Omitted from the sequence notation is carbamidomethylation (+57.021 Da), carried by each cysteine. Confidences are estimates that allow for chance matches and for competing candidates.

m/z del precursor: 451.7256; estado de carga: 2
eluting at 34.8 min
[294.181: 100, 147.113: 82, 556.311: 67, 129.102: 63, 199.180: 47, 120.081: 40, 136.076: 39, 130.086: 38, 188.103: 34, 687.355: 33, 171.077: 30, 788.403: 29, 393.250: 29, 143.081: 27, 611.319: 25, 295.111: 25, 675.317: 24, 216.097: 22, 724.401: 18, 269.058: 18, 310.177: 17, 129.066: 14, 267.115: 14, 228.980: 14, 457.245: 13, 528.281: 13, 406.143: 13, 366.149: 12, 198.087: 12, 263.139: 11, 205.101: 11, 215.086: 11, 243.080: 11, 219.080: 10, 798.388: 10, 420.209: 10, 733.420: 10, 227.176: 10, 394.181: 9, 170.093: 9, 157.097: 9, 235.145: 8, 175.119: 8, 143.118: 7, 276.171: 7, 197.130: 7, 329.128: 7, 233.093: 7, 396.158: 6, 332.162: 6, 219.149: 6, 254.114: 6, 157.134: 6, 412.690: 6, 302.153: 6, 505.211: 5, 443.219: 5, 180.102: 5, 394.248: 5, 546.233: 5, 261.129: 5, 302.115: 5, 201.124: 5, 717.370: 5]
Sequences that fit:
1) NTMYVFK (secure, 99%)
PTMs: none; Elemental formula: C42H63N9O11S; Precursor error: -0.1 ppm; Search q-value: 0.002; Precursor neutral mass: 901.437 Da; Order not fixed by the main ion series: none
Identified fragments:
* 147.113 = y1
* 294.181 = y2
* 393.250 = y3
* 556.311 = y4
* 687.355 = y5
* 788.403 = y6
* 216.097 = b2
* 129.102 = y1-18
* 130.086 = y1-17
* 276.171 = y2-18
* 198.087 = b2-18
* 329.128 = b3-18
* 188.103 = a2
* 235.145 = internal-YV-28
* 263.139 = internal-YV
* 267.115 = internal-MY-28
* 295.111 = internal-MY
* 394.181 = internal-MYV
* 396.158 = internal-TMY
* 120.081 = immonium F
* 136.076 = immonium Y

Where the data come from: Sample conditions: organism: Metallosphaera javensis and Candidatus Micrarchaeota ARM-1; material: whole cells; treatment: co-culture with symbiont ARM-1. Proteolysis: trypsin. Acquired on Orbitrap Exploris 480 with HCD.